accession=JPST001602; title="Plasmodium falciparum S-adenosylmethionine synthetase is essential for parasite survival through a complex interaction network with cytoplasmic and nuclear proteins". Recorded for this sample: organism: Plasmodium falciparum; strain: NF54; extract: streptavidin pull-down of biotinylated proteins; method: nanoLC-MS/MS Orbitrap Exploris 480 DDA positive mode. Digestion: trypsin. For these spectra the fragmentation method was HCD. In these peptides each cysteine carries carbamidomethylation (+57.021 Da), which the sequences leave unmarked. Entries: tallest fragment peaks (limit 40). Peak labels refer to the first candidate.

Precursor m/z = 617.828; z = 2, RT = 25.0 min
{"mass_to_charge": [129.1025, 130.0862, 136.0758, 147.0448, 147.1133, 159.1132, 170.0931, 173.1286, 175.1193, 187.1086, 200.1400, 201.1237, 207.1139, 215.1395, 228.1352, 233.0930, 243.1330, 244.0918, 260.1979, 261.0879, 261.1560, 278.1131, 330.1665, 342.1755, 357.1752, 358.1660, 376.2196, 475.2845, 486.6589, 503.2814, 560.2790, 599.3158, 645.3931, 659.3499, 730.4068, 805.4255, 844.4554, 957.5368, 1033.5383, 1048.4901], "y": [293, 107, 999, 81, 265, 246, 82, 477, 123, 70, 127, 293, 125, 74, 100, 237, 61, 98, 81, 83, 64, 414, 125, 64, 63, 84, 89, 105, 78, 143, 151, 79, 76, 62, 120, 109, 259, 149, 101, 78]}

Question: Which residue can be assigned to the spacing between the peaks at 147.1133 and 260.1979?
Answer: Observed difference: 113.0846. Matching residue: leucine or isoleucine (L/I). Residue mass: 113.0841.

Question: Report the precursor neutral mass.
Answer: With 1.00728 as the proton mass, (m/z − 1.00728) × 2 = 1233.641 Da.

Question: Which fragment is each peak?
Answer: 147.1133 y1 +K; 260.1979 y2 +I; 503.2814 y4 +NE; 730.4068 y6 +NI; 844.4554 y7 +N; 957.5368 y8 +I; 278.1131 b2 +YN; 129.1025 y1-H2O; 130.0862 y1-NH3; 261.0879 b2-NH3; 200.1400 internal NI-CO; 215.1395 internal EI-CO; 228.1352 internal NI; 243.1330 internal EI; 244.0918 internal NE; 342.1755 internal NIN; 357.1752 internal INE; 136.0758 Imm-Y

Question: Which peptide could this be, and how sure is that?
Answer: YNINNINEIK, probability 0.99

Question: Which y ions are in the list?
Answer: y1, y2, y4, y6, y7 and y8.

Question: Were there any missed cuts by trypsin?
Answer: No, none.

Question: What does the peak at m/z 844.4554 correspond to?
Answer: Assignment for m/z 844.4554: y7, i.e. the last 7 residues (NNINEIK), charge 1+.